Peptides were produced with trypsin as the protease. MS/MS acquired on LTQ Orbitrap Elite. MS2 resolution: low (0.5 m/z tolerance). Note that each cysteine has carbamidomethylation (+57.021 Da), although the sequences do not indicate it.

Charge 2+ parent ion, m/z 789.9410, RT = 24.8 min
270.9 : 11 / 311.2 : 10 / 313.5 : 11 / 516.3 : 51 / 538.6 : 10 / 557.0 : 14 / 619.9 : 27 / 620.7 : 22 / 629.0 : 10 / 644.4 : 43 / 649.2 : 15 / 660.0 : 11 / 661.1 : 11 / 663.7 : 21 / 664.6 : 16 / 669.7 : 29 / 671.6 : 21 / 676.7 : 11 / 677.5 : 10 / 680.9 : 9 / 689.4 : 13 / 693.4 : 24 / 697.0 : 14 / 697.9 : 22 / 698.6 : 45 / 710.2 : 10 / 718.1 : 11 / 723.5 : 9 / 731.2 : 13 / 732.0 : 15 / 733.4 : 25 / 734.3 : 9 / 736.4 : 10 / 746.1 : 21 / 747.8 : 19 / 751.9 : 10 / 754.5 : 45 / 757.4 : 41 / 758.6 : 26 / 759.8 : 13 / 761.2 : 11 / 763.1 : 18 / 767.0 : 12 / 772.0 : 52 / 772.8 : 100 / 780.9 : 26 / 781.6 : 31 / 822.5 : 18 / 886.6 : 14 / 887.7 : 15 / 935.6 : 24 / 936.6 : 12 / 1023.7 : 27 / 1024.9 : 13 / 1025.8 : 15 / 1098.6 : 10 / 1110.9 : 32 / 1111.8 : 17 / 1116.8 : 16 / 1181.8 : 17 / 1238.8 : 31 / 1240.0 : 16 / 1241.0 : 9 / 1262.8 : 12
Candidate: ALGVGASHELKAQAAR
Probability: 0.99
Alternatives: none in contention
Mods: none
Chemical formula: C67H115N23O21
Mass error: +2.3 ppm
Intensity explained: 41%
Cleavages seen: 11 of 15
Measured neutral mass: 1577.867 Da
Peak identities:
516.3 y5
644.4 y6
757.4 y7
886.6 y8
1023.7 y9
1110.9 y10
1181.8 y11
1238.8 y12
619.9 y12++
669.7 y13++
754.5 y15++
693.4 b8
822.5 b9
935.6 b10
1262.8 b13
1116.8 b12-H2O
780.9 parent-H2O++
936.6 b10 isotope
1024.9 y9 isotope
1111.8 y10 isotope
1240.0 y12 isotope